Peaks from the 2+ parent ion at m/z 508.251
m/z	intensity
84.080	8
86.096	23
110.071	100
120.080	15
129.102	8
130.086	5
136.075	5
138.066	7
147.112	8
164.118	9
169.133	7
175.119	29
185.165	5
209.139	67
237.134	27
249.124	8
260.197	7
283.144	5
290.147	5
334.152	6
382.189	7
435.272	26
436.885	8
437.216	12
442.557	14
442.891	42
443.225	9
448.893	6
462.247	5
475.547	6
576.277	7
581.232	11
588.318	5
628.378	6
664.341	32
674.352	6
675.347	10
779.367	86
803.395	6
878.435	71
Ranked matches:
  HVDNDFLR, firm, 99%
Calculated mass: 1014.4883 Da | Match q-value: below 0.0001 | Protein's organism: Toxoplasma gondii | Observed mass: 1014.487 Da
Peak annotations: 175.12 y1, 435.27 y3, 664.34 y5, 779.37 y6, 878.44 y7, 237.13 b2, 581.23 b5, 334.15 b3-H2O, 209.14 a2, 86.10 imm. L/I, 110.07 imm. H, 120.08 imm. F

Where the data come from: The biological material was derived from Toxoplasma gondii ME49. Experimental condition: strain: ME49; extract: in-gel tryptic digest. Protein cleavage by trypsin. Note that the instrument was Orbitrap Eclipse.